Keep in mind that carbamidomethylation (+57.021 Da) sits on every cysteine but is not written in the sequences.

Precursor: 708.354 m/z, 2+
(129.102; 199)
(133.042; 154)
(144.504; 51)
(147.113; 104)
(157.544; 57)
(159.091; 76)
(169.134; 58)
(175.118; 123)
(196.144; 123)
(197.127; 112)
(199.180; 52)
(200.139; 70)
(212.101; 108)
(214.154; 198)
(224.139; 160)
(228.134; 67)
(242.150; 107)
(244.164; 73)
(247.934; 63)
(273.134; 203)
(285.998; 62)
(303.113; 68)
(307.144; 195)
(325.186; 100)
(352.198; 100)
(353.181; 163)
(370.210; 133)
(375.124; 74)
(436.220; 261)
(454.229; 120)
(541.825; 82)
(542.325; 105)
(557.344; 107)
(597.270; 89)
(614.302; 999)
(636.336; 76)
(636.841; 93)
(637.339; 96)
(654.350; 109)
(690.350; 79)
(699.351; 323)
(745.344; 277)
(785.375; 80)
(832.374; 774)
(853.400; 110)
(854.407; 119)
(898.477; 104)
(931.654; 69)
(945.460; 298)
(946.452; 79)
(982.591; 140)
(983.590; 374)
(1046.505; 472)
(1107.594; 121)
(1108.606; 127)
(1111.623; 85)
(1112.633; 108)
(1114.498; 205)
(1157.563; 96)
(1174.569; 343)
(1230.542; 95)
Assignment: QLQTLSMPGGGGNR (99%)
Formula: C57H98N20O20S; Calculated monoisotopic mass: 1414.6987 Da; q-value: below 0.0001; Protein match: Tetratricopeptide repeat protein 7A (TTC7A, Q9ULT0); Position in protein: 35-48; Protein's organism: Homo sapiens; Observed mass: 1414.693 Da; Order not shown by the fragments: Q1-L2, P8-N13
Peak annotations: y1 at 175.12 | int(PGG) at 212.10 | a2 at 214.15 | b2-18 at 224.14 | b2 at 242.15 | b3-18 at 352.20 | b3-17 at 353.18 | b3 at 370.21 | b4-17 at 454.23 | y7-17 at 597.27 | y7 at 614.30 | b6-17 at 654.35 | prec-18^2 at 699.35 | y8 at 745.34 | y9 at 832.37 | y10 at 945.46 | y11 at 1046.51 | y12 at 1174.57

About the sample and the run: Taxonomy: Homo sapiens. Sample details: material: retinal pigment epithelium, organelle-enriched fraction; clinical group: no AMD (Minnesota Grading System stage 1). Digestion: trypsin. Tandem mass spectra were obtained on Orbitrap Fusion Lumos.